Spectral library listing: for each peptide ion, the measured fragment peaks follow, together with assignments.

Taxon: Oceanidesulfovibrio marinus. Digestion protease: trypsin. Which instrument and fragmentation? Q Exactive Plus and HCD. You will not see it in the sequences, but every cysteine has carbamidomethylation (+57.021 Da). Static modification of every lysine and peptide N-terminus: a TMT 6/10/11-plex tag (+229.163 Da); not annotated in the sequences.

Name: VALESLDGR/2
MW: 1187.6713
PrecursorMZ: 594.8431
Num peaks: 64
102.055 8 imm. E
110.072 16
120.081 65
136.076 13
138.055 11
158.092 10 y1-17
175.119 29 y1
181.097 12
219.080 12
220.399 17
230.170 73 cleaved tag
232.140 100 y2
239.095 11
247.140 7
248.181 14
263.070 6
285.009 22
287.007 8
299.062 11
301.243 10 a1
329.238 15 b1
330.140 7 y3-17
347.168 9 y3
355.070 29
356.070 33
357.066 22
376.275 93
395.718 16
400.275 8 b2
406.197 27
409.716 7
457.341 8
475.273 12
477.322 15
494.306 16
517.282 52
523.345 36
529.825 10
539.338 18
548.360 17
563.326 29
572.847 9
574.301 22
579.847 10
585.837 9 prec-18^2
615.866 7
620.358 8
636.354 11
637.391 26
642.402 11 b4
647.429 7
664.350 74
719.390 7
729.438 7 b5
742.353 14
747.387 15
752.415 25
811.384 19
818.425 8
860.446 8 y8
882.425 12
889.428 7
957.546 26 b7
1031.555 8
Certainty: very strong, 99%

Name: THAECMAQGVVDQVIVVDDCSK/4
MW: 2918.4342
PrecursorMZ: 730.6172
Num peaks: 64
101.071 9 imm. Q
133.061 7
136.075 6
171.149 6
185.165 7 int VI-28
201.123 8
213.160 8 int VI
215.102 12 int VD
217.082 7
230.170 27 cleaved tag
244.093 15 int DQ
248.181 7
312.170 8 y3^2
312.189 7
329.707 10
332.108 26
343.161 16 int VDQ
343.254 10
344.212 7
376.275 62 y1
385.223 30
405.853 7
414.696 13 b5^2
426.292 14
430.286 12
438.876 6
441.765 43
445.193 12
463.307 34 y2
471.899 7
480.217 7 b6^2
498.308 17
515.735 11 b7^2
536.306 37
541.825 9
579.765 24 b8^2
585.949 11
608.276 79 b9^2
623.337 100 y3
641.382 10
643.812 13
657.810 51 b10^2
703.355 9
707.344 21 b11^2
710.413 19
734.369 6
738.365 24 y4
752.380 45
764.858 19 b12^2
769.440 45
773.370 15
828.887 42 b13^2
853.391 43 y5
865.466 10
878.421 24 b14^2
882.524 44
952.459 30 y6
980.491 11
995.608 30
1030.465 8 b7
1051.530 21 y7
1164.611 7 y8
1196.568 14
1326.706 11
Certainty: very strong, 99%

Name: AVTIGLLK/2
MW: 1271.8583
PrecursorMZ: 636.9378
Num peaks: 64
102.055 10
110.071 7
120.081 42
136.075 8
145.097 14
173.092 14
175.119 22
183.149 8
187.071 8
198.076 28
230.170 49 cleaved tag
240.134 14
245.076 16
246.156 7
248.180 8
264.168 9
273.211 8 a1
288.118 19
297.144 8
301.206 29 b1
317.192 8
321.212 7
329.238 13
351.702 8
360.103 13
376.275 40 y1
400.275 25 b2
412.264 23
421.270 22
433.786 7
442.321 12
489.358 11 y2
501.322 19 b3
513.359 25
527.329 77
584.396 30
614.406 11 b4
632.344 17
640.412 45
641.417 100
659.464 25 y4
671.428 7 b5
702.396 14
712.490 9
740.485 44
745.429 11
755.439 25
772.548 8 y5
773.434 12
784.511 10 b6
823.522 10
841.533 10
873.595 17 y6
874.470 28
884.482 17
972.663 9 y7
987.554 8
999.510 28
1070.545 12
1114.737 7
1115.737 17
1117.745 9
1118.745 10
1171.594 7
Certainty: very strong, 99%